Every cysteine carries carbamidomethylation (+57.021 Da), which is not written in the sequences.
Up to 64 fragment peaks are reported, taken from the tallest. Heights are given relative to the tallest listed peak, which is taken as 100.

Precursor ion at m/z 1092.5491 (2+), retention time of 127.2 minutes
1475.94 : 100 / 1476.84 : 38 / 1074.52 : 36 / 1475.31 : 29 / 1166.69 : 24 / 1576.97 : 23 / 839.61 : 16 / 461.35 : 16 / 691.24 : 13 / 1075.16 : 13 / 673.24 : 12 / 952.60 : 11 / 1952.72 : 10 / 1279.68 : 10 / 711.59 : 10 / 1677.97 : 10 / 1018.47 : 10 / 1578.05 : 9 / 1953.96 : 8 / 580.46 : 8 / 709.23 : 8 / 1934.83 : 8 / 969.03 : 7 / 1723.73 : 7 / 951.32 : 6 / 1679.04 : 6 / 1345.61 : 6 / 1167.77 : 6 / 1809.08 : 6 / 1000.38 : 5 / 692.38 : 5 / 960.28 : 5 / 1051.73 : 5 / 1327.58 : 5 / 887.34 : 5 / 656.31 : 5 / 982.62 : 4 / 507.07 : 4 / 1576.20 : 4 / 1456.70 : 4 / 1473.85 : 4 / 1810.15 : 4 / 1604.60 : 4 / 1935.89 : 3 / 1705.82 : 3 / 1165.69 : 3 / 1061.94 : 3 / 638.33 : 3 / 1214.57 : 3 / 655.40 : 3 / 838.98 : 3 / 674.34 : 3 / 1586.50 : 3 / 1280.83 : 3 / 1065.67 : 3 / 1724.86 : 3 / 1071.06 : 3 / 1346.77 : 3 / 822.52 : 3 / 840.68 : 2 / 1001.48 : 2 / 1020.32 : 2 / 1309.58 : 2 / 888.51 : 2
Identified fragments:
580.46: y5
691.24: b6-H2O
709.23: b6
711.59: y6
822.52: y7-NH3
839.61: y7
840.68: y7 isotope
887.34: b8-H2O
952.60: y8
969.03: y17^2
1018.47: b9
1051.73: y9
1166.69: y10
1167.77: y10 isotope
1214.57: b11-H2O
1279.68: y11
1280.83: y11 isotope
1345.61: b12
1346.77: b12 isotope
1456.70: b13-NH3
1473.85: b13
1475.94: y13
1476.84: y13 isotope
1576.97: y14
1578.05: y14 isotope
1677.97: y15
1679.04: y15 isotope
1809.08: y16
1810.15: y16 isotope
Possible peptides:
- SCQMTTPVIDVIQMLTQGR(+6) (0.99)
Explained intensity: 60%
Source protein: 5'-AMP-activated protein kinase subunit gamma (SNF4, P12904)
Position in protein: 201-219
Neutral mass: 2183.084 Da

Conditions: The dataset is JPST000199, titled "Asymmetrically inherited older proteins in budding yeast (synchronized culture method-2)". organism=Saccharomyces cerevisiae. The sample: run type: fraction series; material: mother cells; time: one synchronized cell cycle from virgin G1 cells; fraction: 9. The enzyme used for digestion was trypsin. Spectra from LTQ Orbitrap. Expect fragment mass errors of up to 0.5 m/z.